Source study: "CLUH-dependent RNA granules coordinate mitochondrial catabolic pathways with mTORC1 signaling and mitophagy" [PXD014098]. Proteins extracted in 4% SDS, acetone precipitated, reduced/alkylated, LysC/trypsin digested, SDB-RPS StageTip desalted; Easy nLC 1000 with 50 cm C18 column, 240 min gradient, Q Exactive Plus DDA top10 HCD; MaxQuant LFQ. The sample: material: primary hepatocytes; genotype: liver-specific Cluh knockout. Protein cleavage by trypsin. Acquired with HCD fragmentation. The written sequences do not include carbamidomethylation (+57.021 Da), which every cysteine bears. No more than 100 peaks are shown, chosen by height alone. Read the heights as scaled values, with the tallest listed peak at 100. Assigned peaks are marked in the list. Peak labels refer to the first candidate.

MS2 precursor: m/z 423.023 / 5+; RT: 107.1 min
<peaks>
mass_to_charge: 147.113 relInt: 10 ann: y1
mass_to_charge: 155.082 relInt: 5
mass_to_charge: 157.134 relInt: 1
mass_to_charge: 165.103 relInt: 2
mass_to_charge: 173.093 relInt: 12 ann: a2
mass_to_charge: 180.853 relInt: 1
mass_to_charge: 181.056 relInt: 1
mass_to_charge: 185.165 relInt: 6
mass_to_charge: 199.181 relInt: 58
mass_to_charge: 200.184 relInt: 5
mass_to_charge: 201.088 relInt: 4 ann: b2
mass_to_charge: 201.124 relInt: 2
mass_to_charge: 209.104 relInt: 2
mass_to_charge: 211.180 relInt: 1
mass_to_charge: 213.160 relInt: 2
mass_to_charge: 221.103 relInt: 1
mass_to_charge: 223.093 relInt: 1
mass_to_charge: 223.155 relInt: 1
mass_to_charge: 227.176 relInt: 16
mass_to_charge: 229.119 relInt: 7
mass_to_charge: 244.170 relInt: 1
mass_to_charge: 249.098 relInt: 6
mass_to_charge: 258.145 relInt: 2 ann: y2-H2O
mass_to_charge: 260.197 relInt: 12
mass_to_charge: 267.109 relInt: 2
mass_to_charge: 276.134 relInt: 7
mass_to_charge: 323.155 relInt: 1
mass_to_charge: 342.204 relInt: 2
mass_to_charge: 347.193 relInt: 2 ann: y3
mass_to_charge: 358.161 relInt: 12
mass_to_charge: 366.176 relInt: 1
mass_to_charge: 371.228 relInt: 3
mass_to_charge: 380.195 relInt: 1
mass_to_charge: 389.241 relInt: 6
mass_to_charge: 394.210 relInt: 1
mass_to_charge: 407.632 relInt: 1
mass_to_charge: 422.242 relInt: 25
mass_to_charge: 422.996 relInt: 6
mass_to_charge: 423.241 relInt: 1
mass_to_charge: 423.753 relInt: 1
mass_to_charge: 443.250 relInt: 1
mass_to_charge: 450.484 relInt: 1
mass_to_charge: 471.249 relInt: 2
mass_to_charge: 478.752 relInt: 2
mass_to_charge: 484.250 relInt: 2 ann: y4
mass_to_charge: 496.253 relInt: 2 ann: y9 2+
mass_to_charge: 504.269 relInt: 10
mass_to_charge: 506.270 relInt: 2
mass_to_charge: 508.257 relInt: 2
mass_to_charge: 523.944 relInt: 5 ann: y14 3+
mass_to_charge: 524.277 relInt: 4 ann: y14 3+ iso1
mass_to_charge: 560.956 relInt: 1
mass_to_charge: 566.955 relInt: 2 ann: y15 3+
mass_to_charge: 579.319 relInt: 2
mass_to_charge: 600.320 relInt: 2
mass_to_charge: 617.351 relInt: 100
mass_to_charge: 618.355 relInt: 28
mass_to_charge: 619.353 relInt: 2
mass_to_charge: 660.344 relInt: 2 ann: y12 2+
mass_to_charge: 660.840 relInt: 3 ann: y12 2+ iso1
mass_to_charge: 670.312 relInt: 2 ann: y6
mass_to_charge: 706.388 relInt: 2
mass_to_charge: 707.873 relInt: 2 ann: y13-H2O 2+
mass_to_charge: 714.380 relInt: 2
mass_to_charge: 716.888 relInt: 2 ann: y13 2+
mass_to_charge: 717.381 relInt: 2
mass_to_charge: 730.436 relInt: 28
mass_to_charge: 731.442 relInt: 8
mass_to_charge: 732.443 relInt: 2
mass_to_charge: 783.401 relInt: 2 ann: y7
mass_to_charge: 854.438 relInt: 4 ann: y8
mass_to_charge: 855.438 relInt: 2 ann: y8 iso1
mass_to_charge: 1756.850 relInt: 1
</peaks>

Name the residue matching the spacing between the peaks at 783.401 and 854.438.
Gap of 71.037 observed, consistent with residue mass 71.037 for alanine (A).

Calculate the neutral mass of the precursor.
(m/z − 1.00728) × 5 = 2110.079 Da.

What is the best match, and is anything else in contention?
AELVEHISQLHALADHAEK
Est. probability: 99%

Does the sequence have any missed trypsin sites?
None present.

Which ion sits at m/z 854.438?
At m/z 854.438: y8, corresponding to the last 8 residues (ALADHAEK), charge 1+.

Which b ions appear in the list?
b2.

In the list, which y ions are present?
y1, y3, y4, y6, y7, y8, y9, y12, y13, y14 and y15.